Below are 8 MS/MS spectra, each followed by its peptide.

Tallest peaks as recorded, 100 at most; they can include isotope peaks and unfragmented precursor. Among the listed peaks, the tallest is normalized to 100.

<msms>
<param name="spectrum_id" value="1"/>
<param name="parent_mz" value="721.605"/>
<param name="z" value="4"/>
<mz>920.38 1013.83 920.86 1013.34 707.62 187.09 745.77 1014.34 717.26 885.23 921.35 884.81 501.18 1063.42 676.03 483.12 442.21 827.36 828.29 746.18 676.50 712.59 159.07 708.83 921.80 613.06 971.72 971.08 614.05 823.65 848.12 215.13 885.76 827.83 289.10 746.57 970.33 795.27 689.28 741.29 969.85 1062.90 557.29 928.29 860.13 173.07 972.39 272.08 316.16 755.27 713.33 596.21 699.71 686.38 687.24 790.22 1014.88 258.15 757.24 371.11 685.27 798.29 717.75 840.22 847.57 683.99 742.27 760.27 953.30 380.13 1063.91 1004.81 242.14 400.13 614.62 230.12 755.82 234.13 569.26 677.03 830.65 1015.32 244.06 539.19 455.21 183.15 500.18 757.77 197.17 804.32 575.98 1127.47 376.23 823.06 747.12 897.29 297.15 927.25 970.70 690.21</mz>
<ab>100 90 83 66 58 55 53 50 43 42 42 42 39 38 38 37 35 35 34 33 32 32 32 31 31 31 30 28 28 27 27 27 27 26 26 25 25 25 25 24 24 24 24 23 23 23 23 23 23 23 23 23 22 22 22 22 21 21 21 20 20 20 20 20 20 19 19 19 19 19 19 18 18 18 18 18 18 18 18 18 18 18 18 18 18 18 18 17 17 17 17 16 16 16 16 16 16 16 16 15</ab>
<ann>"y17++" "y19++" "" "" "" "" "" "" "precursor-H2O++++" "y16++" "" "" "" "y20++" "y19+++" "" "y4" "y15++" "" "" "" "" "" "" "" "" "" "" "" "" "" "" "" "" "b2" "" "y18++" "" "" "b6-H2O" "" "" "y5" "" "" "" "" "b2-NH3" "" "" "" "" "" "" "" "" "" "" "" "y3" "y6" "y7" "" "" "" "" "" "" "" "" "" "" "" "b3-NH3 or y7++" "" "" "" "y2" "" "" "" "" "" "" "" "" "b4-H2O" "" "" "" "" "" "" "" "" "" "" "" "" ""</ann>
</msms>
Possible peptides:
1. QC[Carbamidomethyl]QTLQVSVADAEQRGENALKDAHSK: 99%
Matched intensity: 24% | From protein: Keratin, type II cytoskeletal 4 (KRT4, P19013) | Residues: 375-400

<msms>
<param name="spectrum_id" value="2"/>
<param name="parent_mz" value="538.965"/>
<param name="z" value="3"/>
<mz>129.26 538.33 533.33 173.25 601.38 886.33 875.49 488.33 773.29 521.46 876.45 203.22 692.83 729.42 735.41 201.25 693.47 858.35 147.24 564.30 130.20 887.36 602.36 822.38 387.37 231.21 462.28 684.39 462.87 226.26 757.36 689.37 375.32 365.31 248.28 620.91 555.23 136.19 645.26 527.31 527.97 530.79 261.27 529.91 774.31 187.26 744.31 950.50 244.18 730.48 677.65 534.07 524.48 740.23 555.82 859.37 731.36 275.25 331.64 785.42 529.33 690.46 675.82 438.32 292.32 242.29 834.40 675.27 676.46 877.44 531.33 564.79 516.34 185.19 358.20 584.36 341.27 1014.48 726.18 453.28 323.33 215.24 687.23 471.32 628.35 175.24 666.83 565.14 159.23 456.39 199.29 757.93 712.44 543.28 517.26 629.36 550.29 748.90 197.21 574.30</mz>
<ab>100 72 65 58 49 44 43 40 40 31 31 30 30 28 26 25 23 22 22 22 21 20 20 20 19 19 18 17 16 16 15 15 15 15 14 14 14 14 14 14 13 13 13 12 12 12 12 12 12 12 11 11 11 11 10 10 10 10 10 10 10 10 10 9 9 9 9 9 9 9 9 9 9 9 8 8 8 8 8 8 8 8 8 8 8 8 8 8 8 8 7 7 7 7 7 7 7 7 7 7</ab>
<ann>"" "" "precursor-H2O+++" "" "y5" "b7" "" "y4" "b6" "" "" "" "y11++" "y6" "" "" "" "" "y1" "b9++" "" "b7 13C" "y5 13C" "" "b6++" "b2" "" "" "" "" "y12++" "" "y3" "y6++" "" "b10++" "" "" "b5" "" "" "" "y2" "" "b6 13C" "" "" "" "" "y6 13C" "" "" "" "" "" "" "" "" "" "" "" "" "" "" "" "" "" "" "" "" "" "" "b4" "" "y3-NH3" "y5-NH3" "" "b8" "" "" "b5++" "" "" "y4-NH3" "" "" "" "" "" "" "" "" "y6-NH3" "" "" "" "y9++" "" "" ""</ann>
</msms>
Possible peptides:
1. TEEREQIKLLNNK: 99%
Matched intensity: 35% | From protein: Keratin, type II cytoskeletal 4 (KRT4, P19013) | Residues: 135-147

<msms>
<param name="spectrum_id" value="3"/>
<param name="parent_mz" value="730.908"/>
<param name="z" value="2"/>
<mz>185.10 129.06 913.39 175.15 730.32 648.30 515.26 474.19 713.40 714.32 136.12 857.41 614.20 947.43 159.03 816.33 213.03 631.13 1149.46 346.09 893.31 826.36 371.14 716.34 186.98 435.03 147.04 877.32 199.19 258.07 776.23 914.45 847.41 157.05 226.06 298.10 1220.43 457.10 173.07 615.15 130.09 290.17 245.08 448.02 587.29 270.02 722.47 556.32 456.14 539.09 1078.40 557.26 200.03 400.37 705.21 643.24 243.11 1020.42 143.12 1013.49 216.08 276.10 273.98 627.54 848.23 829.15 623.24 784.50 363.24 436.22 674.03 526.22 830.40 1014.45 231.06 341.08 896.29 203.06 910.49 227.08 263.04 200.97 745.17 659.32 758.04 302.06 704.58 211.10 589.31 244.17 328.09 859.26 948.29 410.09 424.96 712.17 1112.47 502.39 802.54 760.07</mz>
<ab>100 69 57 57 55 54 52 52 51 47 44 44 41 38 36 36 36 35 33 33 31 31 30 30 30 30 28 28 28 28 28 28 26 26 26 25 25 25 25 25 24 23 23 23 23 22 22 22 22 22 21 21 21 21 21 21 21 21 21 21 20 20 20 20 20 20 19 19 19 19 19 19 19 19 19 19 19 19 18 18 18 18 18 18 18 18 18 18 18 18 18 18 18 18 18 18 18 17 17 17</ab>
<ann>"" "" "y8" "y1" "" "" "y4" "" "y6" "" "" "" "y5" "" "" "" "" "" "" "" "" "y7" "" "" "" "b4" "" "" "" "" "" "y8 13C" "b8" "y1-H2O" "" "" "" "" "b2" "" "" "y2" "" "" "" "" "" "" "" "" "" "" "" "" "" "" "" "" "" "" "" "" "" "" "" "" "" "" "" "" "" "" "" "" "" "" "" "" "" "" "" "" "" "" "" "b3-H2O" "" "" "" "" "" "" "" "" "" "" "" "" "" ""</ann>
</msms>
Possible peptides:
1. ATFDISLVVPKDR: 99%
Matched intensity: 17%

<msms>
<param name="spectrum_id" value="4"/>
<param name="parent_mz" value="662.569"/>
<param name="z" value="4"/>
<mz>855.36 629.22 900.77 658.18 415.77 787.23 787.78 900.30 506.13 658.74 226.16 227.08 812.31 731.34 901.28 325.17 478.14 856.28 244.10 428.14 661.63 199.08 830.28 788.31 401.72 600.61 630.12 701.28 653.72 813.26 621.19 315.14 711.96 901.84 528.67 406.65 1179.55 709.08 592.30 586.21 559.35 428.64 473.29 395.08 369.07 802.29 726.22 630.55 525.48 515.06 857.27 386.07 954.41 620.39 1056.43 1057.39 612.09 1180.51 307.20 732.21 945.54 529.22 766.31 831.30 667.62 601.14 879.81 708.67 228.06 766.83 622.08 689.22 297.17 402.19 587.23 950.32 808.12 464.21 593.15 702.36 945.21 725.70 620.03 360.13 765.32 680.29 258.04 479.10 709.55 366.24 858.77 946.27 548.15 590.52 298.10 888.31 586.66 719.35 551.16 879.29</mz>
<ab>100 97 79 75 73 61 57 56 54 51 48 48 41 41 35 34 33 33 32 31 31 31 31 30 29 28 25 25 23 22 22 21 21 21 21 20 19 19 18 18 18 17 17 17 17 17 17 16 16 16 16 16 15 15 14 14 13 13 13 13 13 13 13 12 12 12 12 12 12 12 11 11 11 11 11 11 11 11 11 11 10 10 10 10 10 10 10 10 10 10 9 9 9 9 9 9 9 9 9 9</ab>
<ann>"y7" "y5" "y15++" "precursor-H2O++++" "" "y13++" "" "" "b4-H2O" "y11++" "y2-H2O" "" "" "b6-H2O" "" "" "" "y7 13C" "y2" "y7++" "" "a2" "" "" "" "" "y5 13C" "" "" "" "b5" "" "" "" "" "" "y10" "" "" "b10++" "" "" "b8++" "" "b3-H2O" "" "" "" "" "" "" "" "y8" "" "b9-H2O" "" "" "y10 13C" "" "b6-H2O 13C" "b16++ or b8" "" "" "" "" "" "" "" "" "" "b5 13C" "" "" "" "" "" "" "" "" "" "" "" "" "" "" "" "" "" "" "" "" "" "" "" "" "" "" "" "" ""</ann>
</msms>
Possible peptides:
1. EPC[Carbamidomethyl]HPKVPEPC[Carbamidomethyl]HPKVPEPC[Carbamidomethyl]QPK: 99%
Matched intensity: 41%

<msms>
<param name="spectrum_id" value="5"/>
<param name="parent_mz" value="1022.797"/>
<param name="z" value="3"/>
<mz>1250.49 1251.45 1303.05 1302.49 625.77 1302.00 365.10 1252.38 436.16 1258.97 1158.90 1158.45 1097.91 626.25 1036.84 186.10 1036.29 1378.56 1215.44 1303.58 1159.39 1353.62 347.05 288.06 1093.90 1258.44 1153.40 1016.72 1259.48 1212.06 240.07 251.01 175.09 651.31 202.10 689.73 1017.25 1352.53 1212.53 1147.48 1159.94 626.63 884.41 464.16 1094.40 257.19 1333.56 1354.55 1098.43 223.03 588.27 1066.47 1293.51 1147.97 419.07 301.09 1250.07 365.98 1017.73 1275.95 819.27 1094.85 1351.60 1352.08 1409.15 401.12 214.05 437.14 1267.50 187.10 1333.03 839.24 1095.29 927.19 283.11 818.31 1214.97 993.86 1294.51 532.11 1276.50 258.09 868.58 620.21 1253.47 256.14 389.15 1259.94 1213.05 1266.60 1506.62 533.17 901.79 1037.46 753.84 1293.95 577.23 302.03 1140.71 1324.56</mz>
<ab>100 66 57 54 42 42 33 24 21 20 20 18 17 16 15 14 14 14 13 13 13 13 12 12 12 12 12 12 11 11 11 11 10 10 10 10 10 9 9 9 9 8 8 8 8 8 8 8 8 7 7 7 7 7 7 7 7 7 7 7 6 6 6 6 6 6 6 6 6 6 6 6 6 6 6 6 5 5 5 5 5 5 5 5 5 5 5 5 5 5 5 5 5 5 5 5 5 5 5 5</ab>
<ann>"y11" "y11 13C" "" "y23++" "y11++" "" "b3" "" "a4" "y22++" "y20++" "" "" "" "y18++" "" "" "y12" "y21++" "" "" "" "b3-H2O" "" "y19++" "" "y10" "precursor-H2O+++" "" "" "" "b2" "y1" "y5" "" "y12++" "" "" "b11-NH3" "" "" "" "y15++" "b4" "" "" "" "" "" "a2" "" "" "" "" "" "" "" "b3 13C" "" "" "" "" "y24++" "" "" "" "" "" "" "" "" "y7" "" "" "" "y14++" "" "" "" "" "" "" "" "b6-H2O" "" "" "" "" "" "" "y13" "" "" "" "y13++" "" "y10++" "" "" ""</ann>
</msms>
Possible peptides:
1. YSNVSSIEDSFAMEKKPPC[Carbamidomethyl]GSTPYSER: 99%
Matched intensity: 47% | From protein: Zinc finger protein 185 (ZNF185, O15231) | Residues: 597-623

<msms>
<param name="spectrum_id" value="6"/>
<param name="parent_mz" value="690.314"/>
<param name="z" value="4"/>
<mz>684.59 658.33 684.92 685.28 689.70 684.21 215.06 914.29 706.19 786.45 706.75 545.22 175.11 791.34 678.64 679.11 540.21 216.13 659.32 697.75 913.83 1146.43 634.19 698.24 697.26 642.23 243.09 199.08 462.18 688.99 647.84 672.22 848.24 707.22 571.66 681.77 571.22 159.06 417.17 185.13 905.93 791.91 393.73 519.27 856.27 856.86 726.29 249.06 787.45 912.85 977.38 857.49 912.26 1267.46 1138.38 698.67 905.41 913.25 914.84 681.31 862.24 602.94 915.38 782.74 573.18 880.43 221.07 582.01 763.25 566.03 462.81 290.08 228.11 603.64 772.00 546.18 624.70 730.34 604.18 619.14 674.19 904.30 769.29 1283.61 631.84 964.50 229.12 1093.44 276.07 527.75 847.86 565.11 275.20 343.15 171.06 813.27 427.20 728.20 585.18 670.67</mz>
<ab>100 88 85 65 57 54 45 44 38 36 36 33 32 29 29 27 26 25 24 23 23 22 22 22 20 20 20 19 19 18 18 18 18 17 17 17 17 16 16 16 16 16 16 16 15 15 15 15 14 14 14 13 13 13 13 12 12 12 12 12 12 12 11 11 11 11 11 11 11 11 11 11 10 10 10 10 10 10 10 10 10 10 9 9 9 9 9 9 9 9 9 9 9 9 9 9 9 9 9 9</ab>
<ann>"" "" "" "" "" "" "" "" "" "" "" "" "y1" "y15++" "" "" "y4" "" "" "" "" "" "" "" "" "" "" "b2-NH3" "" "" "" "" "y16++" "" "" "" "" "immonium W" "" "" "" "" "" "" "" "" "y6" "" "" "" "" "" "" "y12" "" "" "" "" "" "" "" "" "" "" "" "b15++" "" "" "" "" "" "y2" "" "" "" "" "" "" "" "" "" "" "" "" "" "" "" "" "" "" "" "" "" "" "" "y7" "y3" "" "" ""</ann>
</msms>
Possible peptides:
1. SQEC[Carbamidomethyl]DWEEISVKGPNGESSVIHDR: 99%
Matched intensity: 11% | From protein: Periplakin (PPL, O60437) | Residues: 1690-1713

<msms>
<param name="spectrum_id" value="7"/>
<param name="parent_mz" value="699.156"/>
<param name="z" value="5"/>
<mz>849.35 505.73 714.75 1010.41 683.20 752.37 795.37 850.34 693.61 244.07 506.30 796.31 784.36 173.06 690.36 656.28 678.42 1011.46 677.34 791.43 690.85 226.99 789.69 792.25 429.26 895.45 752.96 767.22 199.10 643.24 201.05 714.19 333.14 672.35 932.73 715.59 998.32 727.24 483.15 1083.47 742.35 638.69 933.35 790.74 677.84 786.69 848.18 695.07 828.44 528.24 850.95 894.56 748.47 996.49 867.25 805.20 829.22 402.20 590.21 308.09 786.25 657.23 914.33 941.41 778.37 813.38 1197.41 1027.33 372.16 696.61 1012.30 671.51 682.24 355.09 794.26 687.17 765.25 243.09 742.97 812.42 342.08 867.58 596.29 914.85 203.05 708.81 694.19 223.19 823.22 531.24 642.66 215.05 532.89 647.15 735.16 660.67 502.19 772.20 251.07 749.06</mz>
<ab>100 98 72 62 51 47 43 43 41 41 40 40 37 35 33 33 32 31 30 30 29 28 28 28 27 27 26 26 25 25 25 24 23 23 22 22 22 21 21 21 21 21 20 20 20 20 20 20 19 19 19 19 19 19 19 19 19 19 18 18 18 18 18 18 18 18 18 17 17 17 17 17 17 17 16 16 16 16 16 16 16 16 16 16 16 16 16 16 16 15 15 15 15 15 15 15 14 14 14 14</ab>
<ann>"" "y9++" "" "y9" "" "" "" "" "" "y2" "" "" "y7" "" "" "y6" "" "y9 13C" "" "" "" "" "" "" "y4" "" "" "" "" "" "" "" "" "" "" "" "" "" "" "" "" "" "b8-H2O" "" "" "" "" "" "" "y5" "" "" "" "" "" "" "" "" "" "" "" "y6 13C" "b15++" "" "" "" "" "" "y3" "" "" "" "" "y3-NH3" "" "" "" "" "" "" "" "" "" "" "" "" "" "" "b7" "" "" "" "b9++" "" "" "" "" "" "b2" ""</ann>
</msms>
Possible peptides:
1. HLEEQEGQLKHLEQQQGQLEVPEQQVGQPK: 99%
Matched intensity: 20% | From protein: Involucrin (IVL, P07476) | Residues: 432-461

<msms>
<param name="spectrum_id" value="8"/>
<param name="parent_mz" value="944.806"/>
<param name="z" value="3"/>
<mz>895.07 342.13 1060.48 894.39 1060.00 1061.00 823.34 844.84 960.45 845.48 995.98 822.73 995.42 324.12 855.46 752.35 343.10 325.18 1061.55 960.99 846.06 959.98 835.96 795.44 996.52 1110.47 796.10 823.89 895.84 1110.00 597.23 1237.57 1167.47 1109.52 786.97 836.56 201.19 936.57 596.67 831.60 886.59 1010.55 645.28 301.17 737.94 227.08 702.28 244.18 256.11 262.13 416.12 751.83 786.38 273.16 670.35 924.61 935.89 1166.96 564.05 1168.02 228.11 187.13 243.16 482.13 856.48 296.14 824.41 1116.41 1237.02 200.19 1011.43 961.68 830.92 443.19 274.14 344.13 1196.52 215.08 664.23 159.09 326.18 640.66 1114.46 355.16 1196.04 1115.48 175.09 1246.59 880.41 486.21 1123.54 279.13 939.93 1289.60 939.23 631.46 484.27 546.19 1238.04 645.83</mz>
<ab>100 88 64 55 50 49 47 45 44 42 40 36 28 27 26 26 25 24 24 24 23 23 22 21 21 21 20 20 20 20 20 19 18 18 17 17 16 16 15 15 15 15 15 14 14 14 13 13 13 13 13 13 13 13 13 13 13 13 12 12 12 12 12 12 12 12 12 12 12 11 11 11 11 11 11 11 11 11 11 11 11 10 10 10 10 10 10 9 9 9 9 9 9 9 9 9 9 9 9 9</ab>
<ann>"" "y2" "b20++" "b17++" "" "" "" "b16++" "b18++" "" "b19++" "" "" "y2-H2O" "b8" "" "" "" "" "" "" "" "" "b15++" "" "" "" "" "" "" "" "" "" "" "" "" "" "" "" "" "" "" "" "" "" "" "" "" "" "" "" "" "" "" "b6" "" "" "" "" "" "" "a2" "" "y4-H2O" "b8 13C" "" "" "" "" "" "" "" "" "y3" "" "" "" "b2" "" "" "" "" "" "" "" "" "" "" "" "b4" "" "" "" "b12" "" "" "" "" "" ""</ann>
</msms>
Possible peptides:
1. TIDRLAGKPTHVNVSVVMAEVDGTC[Carbamidomethyl]Y: 99%
Matched intensity: 26% | From protein: Isoform 1 of Immunoglobulin heavy constant alpha 1 (IGHA1, P01876-1) | Residues: 328-353

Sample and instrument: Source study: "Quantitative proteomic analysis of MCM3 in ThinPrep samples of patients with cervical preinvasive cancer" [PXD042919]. Species sampled: Homo sapiens. The digest was prepared with trypsin. Fragments were measured at unit resolution, so match them within 0.5 m/z.